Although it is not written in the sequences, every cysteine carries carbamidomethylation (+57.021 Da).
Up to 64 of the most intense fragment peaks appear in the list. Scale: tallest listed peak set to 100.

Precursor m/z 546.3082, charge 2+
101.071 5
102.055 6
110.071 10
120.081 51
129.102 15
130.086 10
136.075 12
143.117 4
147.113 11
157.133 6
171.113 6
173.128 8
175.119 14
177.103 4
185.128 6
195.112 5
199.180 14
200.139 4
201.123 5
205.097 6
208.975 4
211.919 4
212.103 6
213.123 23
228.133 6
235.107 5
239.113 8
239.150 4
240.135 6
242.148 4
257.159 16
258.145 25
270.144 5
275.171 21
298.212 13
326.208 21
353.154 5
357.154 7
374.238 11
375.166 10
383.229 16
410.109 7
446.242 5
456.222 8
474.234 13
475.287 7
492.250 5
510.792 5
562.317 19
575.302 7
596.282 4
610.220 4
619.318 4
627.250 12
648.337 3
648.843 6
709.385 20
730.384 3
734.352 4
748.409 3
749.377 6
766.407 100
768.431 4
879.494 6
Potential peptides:
1) [+27.9949]-LAIGFSTVQK (strong, 90%)
Elemental formula: C50H82N12O15; Theoretical neutral mass: 1090.6023 Da; Precursor error: -0.4 ppm; Backbone bonds with an ion: 8 of 9; Observed mass: 1090.602 Da; Order not shown by the fragments: L1-A2
Annotation:
101.071 5 imm(Q)
102.055 6 none
110.071 10 none
120.081 51 imm(F)
129.102 15 y1-H2O
130.086 10 y1-NH3
136.075 12 none
143.117 4 internal-IG-CO
147.113 11 y1
157.133 6 none
171.113 6 internal-IG
173.128 8 internal-TV-CO
175.119 14 none
177.103 4 internal-GF-CO
185.128 6 a2
195.112 5 b2-H2O
199.180 14 none
200.139 4 internal-VQ-CO
201.123 5 internal-TV
205.097 6 internal-GF
208.975 4 none
211.919 4 none
212.103 6 none
213.123 23 b2
228.133 6 internal-VQ
235.107 5 internal-FS
239.113 8 none
239.150 4 none
240.135 6 none
242.148 4 internal-AIG
257.159 16 y2-H2O
258.145 25 y2-NH3
270.144 5 none
275.171 21 y2
298.212 13 a3
326.208 21 b3
353.154 5 none
357.154 7 none
374.238 11 y3
375.166 10 none
383.229 16 b4
410.109 7 none
446.242 5 none
456.222 8 none
474.234 13 none
475.287 7 y4
492.250 5 none
510.792 5 none
562.317 19 y5
575.302 7 none
596.282 4 none
610.220 4 none
619.318 4 none
627.250 12 none
648.337 3 none
648.843 6 none
709.385 20 y6
730.384 3 none
734.352 4 none
748.409 3 none
749.377 6 y7-NH3
766.407 100 y7
768.431 4 none
879.494 6 y8

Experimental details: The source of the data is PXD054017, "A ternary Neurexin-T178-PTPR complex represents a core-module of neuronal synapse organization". Species in the dataset: Mus musculus and Rattus norvegicus. The enzyme used for digestion was trypsin.